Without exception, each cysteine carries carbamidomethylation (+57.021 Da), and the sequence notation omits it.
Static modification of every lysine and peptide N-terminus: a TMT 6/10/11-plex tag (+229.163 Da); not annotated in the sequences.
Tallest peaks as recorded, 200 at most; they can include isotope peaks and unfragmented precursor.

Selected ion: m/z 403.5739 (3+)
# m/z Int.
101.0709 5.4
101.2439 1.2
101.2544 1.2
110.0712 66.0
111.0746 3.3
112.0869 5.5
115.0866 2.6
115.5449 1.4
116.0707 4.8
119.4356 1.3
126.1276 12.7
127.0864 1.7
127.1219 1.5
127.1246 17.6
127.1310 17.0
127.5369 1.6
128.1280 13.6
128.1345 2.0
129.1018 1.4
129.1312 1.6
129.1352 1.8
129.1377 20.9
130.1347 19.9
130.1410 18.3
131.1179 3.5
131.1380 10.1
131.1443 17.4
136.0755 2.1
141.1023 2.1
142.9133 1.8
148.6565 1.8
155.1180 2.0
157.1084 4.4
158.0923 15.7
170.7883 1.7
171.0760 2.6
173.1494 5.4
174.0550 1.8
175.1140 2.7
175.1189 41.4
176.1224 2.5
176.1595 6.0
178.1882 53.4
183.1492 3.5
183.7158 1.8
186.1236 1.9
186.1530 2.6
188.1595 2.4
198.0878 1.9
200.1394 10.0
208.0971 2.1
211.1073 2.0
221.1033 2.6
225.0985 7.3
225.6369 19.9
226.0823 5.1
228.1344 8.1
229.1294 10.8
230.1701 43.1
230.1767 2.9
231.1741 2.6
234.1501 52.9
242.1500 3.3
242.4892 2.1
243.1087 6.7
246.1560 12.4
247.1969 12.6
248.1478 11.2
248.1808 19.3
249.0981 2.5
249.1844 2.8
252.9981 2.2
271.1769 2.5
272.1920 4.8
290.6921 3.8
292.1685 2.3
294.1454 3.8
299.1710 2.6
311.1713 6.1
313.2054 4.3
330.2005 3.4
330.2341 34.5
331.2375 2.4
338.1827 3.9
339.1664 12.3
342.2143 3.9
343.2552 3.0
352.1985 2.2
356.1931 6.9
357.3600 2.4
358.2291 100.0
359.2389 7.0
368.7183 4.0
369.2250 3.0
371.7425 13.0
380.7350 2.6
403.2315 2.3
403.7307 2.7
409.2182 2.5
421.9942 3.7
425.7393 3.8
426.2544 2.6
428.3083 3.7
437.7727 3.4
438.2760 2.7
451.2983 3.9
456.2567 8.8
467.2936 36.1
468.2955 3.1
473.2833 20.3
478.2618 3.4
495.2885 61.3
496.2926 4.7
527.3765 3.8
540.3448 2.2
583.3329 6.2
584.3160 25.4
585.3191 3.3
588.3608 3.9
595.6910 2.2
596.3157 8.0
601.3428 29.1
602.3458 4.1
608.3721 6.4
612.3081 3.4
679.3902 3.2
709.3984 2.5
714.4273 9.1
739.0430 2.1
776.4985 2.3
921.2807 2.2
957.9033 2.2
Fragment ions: 175.1189: y1 | 246.1560: y2 | 359.2389: y3 | 473.2833: y4 | 601.3428: y5 | 714.4273: y6 | 358.2291: b1 | 495.2885: b2 | 248.1478: b2 2+ | 608.3721: b3 | 368.7183: b4 2+ | 425.7393: b5 2+ | 157.1084: y1-H2O | 158.0923: y1-NH3 | 229.1294: y2-NH3 | 342.2143: y3-NH3 | 456.2567: y4-NH3 | 584.3160: y5-NH3 | 478.2618: b2-NH3 | 330.2341: a1 | 467.2936: a2 | 200.1394: internal NL-CO | 228.1344: internal NL | 242.1500: internal LQ | 243.1087: internal QN | 299.1710: internal NLA | 356.1931: internal LQN | 101.0709: imm. Q | 110.0712: imm. H | 112.0869: imm. R-NH3 | 230.1701: tag ion | 126.1276: tag reporter | 127.1219: tag reporter | 127.1246: tag reporter | 127.1310: tag reporter | 128.1280: tag reporter | 128.1345: tag reporter | 129.1312: tag reporter | 129.1352: tag reporter | 129.1377: tag reporter | 130.1347: tag reporter | 130.1410: tag reporter | 131.1380: tag reporter | 131.1443: tag reporter | 111.0746: imm. H M+1 | 176.1224: y1 M+1 | 231.1741: tag ion M+1 | 331.2375: a1 M+1 | 468.2955: a2 M+1 | 496.2926: b2 M+1 | 585.3191: y5-NH3 M+1 | 602.3458: y5 M+1
Peptide: QHLQNLAR 99%
PTMs: only the fixed ones
Molecular formula: C49[13C]4H90N17[15N]O14
Theoretical neutral mass: 1207.6988 Da
Precursor mass error: +0.8 ppm
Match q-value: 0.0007
Taxon: Homo sapiens
Observed mass: 1207.700 Da
Order taken from the database: none

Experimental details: Taxonomy: Homo sapiens. Protease: trypsin. The fragmentation method was HCD, and the measurements were made on Q Exactive.